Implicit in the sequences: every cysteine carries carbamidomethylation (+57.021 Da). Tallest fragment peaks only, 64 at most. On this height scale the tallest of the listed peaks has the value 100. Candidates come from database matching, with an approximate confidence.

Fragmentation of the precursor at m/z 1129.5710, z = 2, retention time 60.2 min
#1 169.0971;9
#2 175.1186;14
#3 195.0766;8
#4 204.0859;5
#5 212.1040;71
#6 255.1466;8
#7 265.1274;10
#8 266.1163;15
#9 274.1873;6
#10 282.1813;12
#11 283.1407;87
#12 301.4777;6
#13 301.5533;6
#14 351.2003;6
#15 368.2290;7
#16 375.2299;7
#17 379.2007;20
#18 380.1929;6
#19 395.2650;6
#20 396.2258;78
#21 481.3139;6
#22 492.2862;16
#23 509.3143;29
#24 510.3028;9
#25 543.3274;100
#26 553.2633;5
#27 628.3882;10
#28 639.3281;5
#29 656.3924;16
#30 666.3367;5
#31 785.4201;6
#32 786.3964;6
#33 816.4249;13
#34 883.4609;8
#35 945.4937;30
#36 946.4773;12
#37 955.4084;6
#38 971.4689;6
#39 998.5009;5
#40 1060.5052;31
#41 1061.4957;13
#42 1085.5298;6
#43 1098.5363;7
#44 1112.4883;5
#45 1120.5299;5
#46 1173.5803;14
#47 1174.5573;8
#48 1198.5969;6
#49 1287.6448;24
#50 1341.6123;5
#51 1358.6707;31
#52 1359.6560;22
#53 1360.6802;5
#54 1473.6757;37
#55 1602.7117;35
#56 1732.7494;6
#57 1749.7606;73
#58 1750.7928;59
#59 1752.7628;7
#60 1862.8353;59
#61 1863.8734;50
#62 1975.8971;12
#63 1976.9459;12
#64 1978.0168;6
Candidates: {"NPAIIFEDANLDECIPATVR": 0.99}
Formula: C98H156N26O33S | Mass error: +10.0 ppm | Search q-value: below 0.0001 | Source protein: 2-aminomuconic semialdehyde dehydrogenase (ALDH8A1, Q9H2A2) | Organism: Homo sapiens | Neutral mass: 2257.127 Da
Annotated peaks:
#1 169.0971;9 "int PA"
#2 175.1186;14 "y1"
#3 195.0766;8 "b2-NH3"
#4 204.0859;5 "?"
#5 212.1040;71 "b2"
#6 255.1466;8 "a3"
#7 265.1274;10 "b3-H2O"
#8 266.1163;15 "b3-NH3"
#9 274.1873;6 "y2"
#10 282.1813;12 "int PAI"
#11 283.1407;87 "b3"
#12 301.4777;6 "?"
#13 301.5533;6 "?"
#14 351.2003;6 "?"
#15 368.2290;7 "a4"
#16 375.2299;7 "y3"
#17 379.2007;20 "b4-NH3"
#18 380.1929;6 "?"
#19 395.2650;6 "int PAII"
#20 396.2258;78 "b4"
#21 481.3139;6 "a5"
#22 492.2862;16 "b5-NH3"
#23 509.3143;29 "b5"
#24 510.3028;9 "?"
#25 543.3274;100 "y5"
#26 553.2633;5 "?"
#27 628.3882;10 "?"
#28 639.3281;5 "?"
#29 656.3924;16 "?"
#30 666.3367;5 "?"
#31 785.4201;6 "b7"
#32 786.3964;6 "?"
#33 816.4249;13 "y7"
#34 883.4609;8 "?"
#35 945.4937;30 "y8"
#36 946.4773;12 "?"
#37 955.4084;6 "?"
#38 971.4689;6 "b9"
#39 998.5009;5 "?"
#40 1060.5052;31 "y9"
#41 1061.4957;13 "?"
#42 1085.5298;6 "b10"
#43 1098.5363;7 "?"
#44 1112.4883;5 "?"
#45 1120.5299;5 "?"
#46 1173.5803;14 "y10"
#47 1174.5573;8 "?"
#48 1198.5969;6 "b11"
#49 1287.6448;24 "y11"
#50 1341.6123;5 "?"
#51 1358.6707;31 "y12"
#52 1359.6560;22 "?"
#53 1360.6802;5 "?"
#54 1473.6757;37 "y13"
#55 1602.7117;35 "b14"
#56 1732.7494;6 "?"
#57 1749.7606;73 "?"
#58 1750.7928;59 "?"
#59 1752.7628;7 "?"
#60 1862.8353;59 "?"
#61 1863.8734;50 "?"
#62 1975.8971;12 "?"
#63 1976.9459;12 "?"
#64 1978.0168;6 "?"

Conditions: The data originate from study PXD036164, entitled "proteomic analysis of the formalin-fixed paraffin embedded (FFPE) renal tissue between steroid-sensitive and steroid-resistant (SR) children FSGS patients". The origin of the sample is Homo sapiens. The sample was digested using trypsin. Peptides were fragmented with HCD and the spectra were recorded on Q Exactive HF.